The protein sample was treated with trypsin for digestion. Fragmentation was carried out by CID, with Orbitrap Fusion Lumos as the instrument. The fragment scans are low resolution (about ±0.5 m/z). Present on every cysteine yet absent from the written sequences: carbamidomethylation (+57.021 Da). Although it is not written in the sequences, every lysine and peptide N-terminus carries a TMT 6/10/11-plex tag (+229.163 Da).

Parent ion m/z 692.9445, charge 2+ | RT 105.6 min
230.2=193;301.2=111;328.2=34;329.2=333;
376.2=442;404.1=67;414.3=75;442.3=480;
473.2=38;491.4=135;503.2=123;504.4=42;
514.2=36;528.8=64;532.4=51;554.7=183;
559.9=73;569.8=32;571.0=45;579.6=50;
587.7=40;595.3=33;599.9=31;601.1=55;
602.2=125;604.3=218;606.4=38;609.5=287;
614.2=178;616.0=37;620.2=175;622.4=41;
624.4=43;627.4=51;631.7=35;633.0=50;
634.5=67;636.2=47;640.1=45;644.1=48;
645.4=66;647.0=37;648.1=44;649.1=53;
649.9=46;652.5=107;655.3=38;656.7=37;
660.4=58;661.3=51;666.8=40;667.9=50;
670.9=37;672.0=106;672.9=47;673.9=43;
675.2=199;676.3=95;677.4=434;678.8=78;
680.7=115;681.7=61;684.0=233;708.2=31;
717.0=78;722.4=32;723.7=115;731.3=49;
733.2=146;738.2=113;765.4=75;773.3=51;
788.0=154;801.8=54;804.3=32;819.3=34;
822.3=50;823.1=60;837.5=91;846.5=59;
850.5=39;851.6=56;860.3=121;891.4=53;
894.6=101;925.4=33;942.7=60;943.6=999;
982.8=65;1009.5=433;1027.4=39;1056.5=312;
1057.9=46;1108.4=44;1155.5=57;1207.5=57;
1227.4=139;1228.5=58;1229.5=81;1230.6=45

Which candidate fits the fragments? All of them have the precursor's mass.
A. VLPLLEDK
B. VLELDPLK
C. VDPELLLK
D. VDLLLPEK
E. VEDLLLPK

(A)
Totals of matched b and y ions: 14 for A, 9 for B, 7 for C, 8 for D and 6 for E.

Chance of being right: 98%
Peak assignments: 376.2 y1, 491.4 y2, 620.2 y3, 733.2 y4, 846.5 y5, 943.6 y6, 1056.5 y7, 329.2 b1, 442.3 b2, 652.5 b4, 765.4 b5, 894.6 b6, 1009.5 b7, 473.2 y2-H2O, 602.2 y3-H2O, 925.4 y6-H2O, 634.5 b4-H2O, 301.2 a1, 414.3 a2, 684.0 prec-H2O²⁺